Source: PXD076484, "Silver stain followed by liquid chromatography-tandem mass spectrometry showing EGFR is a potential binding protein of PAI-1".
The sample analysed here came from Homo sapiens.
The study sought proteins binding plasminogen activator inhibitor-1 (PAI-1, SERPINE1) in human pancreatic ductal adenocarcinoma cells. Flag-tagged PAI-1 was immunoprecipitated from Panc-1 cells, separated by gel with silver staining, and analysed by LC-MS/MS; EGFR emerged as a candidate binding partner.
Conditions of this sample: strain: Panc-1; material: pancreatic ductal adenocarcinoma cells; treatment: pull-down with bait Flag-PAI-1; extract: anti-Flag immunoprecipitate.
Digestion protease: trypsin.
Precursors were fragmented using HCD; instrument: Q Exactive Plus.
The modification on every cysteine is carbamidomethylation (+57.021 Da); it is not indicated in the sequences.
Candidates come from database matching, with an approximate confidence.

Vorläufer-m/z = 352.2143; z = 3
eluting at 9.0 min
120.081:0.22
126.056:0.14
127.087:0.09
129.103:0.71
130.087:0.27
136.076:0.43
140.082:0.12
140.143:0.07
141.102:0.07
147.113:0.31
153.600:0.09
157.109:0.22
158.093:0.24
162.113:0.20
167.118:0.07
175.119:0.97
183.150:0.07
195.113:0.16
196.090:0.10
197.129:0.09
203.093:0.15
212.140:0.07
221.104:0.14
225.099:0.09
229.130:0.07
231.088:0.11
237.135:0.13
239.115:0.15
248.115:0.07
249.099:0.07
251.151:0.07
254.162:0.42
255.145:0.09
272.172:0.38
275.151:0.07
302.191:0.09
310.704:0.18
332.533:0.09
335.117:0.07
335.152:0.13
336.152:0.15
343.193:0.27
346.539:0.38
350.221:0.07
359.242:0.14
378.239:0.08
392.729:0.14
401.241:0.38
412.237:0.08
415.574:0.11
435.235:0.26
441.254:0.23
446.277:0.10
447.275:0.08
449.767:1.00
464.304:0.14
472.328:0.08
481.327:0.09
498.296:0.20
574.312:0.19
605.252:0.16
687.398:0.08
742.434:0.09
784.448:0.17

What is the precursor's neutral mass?
First m/z − 1.00728, then × 3: 1053.621 Da.

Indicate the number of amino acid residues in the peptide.
Its length is 8 residues.

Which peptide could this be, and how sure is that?
RPPLRYPR, probability 99%

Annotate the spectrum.
136.08 immonium Y | 157.11 y1-H2O | 158.09 y1-NH3 | 167.12 internal PP-CO | 175.12 y1 | 195.11 internal PP | 237.14 b2-NH3 | 254.16 b2 | 255.15 y2-NH3 | 272.17 y2 | 302.19 b5-NH3++ | 310.70 b5++ | 346.54 parent-NH3+++ | 392.73 y6-NH3++ | 401.24 y6++ | 435.24 y3 | 441.25 y7-NH3++ | 447.28 b4-NH3 | 449.77 y7++ | 574.31 y4-NH3 | 687.40 y5-NH3 | 784.45 y6-NH3

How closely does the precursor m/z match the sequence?
m/z (calc) = 352.2138; error = +1.4 ppm.

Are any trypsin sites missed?
Yes, 1: after R5.

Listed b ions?
b2 and b5.

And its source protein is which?
Torsin-1A-interacting protein 1 (TOR1AIP1, Q5JTV8), residues 195 to 202.